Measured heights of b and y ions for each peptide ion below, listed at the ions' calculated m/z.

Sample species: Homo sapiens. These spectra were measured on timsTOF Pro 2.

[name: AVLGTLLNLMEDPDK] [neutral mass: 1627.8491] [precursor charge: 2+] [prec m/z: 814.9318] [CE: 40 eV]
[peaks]
(359.193 88) <y3>
(442.266 94) <b5>
(555.350 94) <b6>
(603.262 36) <y5>
(668.434 100) <b7>
(734.303 76) <y6>
(961.430 88) <y8>
(1074.514 100) <y9>
(1345.667 33) <y12>
(1458.751 34) <y13>
$$$$

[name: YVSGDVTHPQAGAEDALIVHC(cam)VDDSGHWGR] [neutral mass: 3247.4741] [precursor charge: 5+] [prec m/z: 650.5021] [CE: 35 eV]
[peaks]
(263.139 35) <b2>
(350.170 100) <y6 2+>
(612.300 18) <y5>
(663.276 75) <y11 2+>
(712.810 48) <y12 2+>
(859.394 36) <b8>
(929.386 10) <y8>
(1028.454 36) <y9>
$$$$

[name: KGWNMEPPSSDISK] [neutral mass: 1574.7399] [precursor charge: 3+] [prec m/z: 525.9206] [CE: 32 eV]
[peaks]
(234.145 100) <y2>
(318.664 71) <y6 2+>
(480.238 18) <y9 2+>
(549.288 15) <y5>
(617.286 45) <b5>
(636.320 45) <y6>
(843.382 55) <b7>
(940.435 32) <b8>
(1027.467 12) <b9>
$$$$

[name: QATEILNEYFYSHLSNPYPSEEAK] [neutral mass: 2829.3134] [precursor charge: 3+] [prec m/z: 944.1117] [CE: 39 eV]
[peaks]
(430.193 64) <b4>
(543.277 40) <b5>
(656.361 27) <b6>
(660.320 49) <y6>
(729.847 83) <y13 2+>
(811.378 61) <y14 2+>
(823.383 63) <y7>
(899.447 42) <b8>
(920.436 40) <y8>
(966.444 37) <y16 2+>
(1030.965 45) <y17 2+>
(1034.479 42) <y9>
(1087.987 100) <y18 2+>
(1121.511 48) <y10>
(1144.529 68) <y19 2+>
(1201.071 52) <y20 2+>
(1234.595 33) <y11>
(1265.592 50) <y21 2+>
(1316.116 69) <y22 2+>
$$$$

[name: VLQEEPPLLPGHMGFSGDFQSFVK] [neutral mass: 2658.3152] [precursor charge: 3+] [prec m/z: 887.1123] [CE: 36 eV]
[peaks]
(341.218 31) <b3>
(393.250 50) <y3>
(464.232 25) <y8 2+>
(470.261 23) <b4>
(581.282 12) <y10 2+>
(599.304 77) <b5>
(696.356 15) <b6>
(743.843 27) <y13 2+>
(749.890 31) <b14 2+>
(755.409 34) <y6>
(820.880 39) <y15 2+>
(823.424 28) <b15 2+>
(870.436 7) <y7>
(877.422 22) <y16 2+>
(927.457 17) <y8>
(933.964 14) <y17 2+>
(982.490 41) <y18 2+>
(1014.489 18) <y9>
(1019.577 23) <b9>
(1031.017 100) <y19 2+>
(1095.538 27) <y20 2+>
(1160.059 19) <y21 2+>
(1161.557 20) <y10>
(1207.578 23) <b22 2+>
(1218.579 21) <y11>
(1224.089 17) <y22 2+>
(1280.631 14) <y23 2+>
(1498.772 15) <b14>
(1640.753 14) <y15>
$$$$

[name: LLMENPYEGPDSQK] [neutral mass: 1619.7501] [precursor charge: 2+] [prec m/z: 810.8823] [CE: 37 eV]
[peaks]
(358.216 80) <b3>
(362.203 56) <y3>
(487.258 54) <b4>
(574.283 66) <y5>
(601.301 79) <b5>
(631.305 100) <y6>
(760.347 56) <y7>
(861.417 57) <b7>
(923.411 13) <y8>
(1020.463 60) <y9>
(1134.506 73) <y10>
(1263.549 59) <y11>
(1394.589 80) <y12>
(1474.652 41) <b13>
$$$$

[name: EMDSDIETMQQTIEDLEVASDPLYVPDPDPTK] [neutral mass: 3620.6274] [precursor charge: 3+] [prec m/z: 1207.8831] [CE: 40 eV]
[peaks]
(557.293 49) <y5>
(621.324 100) <y11 2+>
(672.320 50) <y6>
(691.260 96) <b6>
(769.373 85) <y7>
(820.303 20) <b7>
(868.441 34) <y8>
(921.351 52) <b8>
(1031.504 61) <y9>
(1052.391 25) <b9>
(1180.450 53) <b10>
(1241.641 19) <y11>
(1285.629 58) <y23 2+>
$$$$

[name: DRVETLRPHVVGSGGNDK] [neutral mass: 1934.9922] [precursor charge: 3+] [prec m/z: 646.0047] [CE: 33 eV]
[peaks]
(272.135 11) <b2>
(376.183 50) <y3>
(435.743 80) <b7 2+>
(490.226 43) <y5>
(611.818 48) <y12 2+>
(634.279 88) <y7>
(651.867 46) <b11 2+>
(680.378 82) <b12 2+>
(723.894 47) <b13 2+>
(733.348 36) <y8>
(780.916 50) <b15 2+>
(783.405 72) <y15 2+>
(832.939 38) <y16 2+>
(837.937 100) <b16 2+>
(870.479 32) <b7>
(895.451 47) <b17 2+>
$$$$